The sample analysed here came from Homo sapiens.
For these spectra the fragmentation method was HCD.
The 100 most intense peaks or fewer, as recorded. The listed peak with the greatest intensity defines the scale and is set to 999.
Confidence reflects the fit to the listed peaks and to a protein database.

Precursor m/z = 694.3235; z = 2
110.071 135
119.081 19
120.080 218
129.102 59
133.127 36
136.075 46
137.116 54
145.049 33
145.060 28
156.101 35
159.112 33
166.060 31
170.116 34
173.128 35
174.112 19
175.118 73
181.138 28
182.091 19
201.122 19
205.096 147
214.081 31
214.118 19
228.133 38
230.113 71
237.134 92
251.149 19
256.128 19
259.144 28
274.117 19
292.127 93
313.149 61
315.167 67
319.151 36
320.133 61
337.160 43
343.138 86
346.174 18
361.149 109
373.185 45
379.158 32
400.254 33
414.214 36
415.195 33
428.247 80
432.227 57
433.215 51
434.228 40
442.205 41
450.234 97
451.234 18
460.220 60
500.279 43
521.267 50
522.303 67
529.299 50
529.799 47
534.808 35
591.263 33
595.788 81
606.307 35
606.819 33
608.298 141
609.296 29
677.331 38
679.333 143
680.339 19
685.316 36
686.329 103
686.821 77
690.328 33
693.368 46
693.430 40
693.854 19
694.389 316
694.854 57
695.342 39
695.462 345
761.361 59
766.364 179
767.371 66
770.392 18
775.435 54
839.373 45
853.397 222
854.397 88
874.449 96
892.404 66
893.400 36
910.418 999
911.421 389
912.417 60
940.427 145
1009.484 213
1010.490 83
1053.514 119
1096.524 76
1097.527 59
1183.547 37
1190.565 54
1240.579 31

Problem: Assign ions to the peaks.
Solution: 175.12 = y1 +R, 434.23 = y4 +SAT, 521.27 = y5 +S, 608.30 = y6 +S, 679.33 = y7 +A, 766.36 = y8 +S, 853.40 = y9 +S, 910.42 = y10 +G, 1009.48 = y11 +V, 1096.52 = y12 +S, 1183.55 = y13 +S, 1240.58 = y14 +G, 205.10 = b2 +FG, 292.13 = b3 +S, 379.16 = b4 +S, 259.14 = y2-NH3, 591.26 = y6-NH3, 892.40 = y10-H2O, 274.12 = b3-H2O, 361.15 = b4-H2O, 460.22 = b5-H2O, 685.32 = precursor-H2O++, 145.06 = internal-GS, 120.08 = Imm-F, 680.34 = y7 13C, 767.37 = y8 13C, 854.40 = y9 13C, 893.40 = y10-H2O 13C, 911.42 = y10 13C, 912.42 = y10 13C2, 1010.49 = y11 13C, 1097.53 = y12 13C

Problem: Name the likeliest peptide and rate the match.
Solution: FGSSVGSSASSSATR, probability 0.99

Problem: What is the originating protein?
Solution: Pumilio homolog 2 (PUM2, Q8TB72), residues 570 to 584.